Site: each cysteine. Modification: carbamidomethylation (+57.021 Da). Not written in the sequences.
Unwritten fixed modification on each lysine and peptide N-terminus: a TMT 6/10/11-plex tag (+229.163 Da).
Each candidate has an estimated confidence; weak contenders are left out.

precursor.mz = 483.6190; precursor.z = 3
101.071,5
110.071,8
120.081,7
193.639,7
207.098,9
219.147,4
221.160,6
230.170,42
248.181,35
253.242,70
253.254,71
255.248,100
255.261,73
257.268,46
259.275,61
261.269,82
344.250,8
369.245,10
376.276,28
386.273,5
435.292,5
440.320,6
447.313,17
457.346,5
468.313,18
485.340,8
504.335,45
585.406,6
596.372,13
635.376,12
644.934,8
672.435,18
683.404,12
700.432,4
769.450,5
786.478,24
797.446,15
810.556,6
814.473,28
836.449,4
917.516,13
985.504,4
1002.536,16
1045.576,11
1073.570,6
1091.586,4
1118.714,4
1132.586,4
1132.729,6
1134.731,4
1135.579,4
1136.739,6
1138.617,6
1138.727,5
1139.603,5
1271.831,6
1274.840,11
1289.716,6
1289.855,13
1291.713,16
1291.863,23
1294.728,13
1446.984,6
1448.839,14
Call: VQRSNMQK, 95%
Modified residues: only the fixed ones
Precursor error: +1.1 ppm
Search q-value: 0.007
Termini: one end was not made by the enzyme
Residues the ladder does not order: V1-R3
Marked peaks: y(1) = 376.276 | y(2) = 504.335 | y(3) = 635.376 | y(5) = 836.449 | b(4) = 700.432 | b(5) = 814.473 | b(7) = 1073.570 | b(3)-17 = 596.372 | b(4)-17 = 683.404 | b(5)-17 = 797.446 | a(3) = 585.406 | a(4) = 672.435 | a(5) = 786.478 | a(7) = 1045.576 | precursor = 1448.839 | imm Q = 101.071 | intact tag = 230.170

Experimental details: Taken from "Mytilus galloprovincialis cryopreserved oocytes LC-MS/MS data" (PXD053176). Species of origin: Mytilus galloprovincialis. The protease here was trypsin. Recorded on LTQ Orbitrap Elite.